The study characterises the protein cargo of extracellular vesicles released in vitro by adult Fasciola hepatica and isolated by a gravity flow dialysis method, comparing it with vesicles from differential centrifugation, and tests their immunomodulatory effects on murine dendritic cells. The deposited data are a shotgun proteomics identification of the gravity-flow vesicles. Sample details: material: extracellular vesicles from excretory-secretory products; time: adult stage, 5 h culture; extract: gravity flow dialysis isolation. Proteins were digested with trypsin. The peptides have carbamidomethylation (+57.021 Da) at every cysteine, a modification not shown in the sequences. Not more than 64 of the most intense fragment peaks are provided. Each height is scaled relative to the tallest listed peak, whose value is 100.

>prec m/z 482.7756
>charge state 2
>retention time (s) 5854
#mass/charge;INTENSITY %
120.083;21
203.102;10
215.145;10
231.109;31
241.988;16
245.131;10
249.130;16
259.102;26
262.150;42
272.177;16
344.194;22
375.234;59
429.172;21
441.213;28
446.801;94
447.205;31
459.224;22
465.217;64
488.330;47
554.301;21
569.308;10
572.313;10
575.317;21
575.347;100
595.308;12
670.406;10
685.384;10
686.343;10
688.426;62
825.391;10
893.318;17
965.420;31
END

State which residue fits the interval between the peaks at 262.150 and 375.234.
Here the gap is 113.084, a match for leucine or isoleucine (L/I) with its residue mass of 113.084.

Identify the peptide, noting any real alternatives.
EFISLLSR (98%)

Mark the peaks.
120.083 -> imm(F), 262.150 -> y_2, 375.234 -> y_3, 459.224 -> b_4-H2O, 572.313 -> b_5-H2O, 575.347 -> y_5, 685.384 -> b_6-H2O, 688.426 -> y_6

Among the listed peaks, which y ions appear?
y2, y3, y5 and y6.

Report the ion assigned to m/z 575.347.
m/z 575.347: y_5, the last 5 residues (SLLSR), charge 1+.

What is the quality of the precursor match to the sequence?
-2.4 ppm, based on a calculated m/z of 482.7767.

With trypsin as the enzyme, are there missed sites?
None present.